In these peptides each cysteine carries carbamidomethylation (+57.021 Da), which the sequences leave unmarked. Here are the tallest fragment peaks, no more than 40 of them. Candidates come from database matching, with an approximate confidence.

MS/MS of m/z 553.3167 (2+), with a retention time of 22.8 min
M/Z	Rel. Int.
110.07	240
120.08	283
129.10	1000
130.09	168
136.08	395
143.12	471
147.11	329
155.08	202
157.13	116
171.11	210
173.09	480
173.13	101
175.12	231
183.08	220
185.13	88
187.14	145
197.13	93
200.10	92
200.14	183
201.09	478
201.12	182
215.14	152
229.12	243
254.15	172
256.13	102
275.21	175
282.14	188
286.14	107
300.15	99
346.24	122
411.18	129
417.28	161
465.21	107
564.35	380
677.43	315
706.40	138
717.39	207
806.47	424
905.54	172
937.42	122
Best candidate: EAVEIFAAKK
Match probability: 0.99
Alternative assignments: none close
PTMs: none
Formula: C51H84N12O15
Calculated mass: 1104.6179 Da
Precursor error: +0.8 ppm
Intensity explained: 70%
Bonds covered: 8 of 9
What each peak is:
ion	m/z
immonium F	120.08
y1-18	129.10
y1-17	130.09
AV-28 internal	143.12
y1	147.11
AV internal	171.11
a2	173.09
b2-18	183.08
AK internal	200.14
b2	201.09
VE-28 internal	201.12
VE internal	229.12
y2	275.21
b3-18	282.14
b3	300.15
y3	346.24
b4-18	411.18
y4	417.28
y5	564.35
y6	677.43
y7	806.47
y8	905.54

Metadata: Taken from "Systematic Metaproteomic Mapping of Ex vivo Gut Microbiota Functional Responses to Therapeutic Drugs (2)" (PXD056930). Sample details: organism: human gut metagenome; material: feces (ex vivo cultured gut microbiota). The digest was prepared with trypsin. Measured on Orbitrap Exploris 480 (HCD).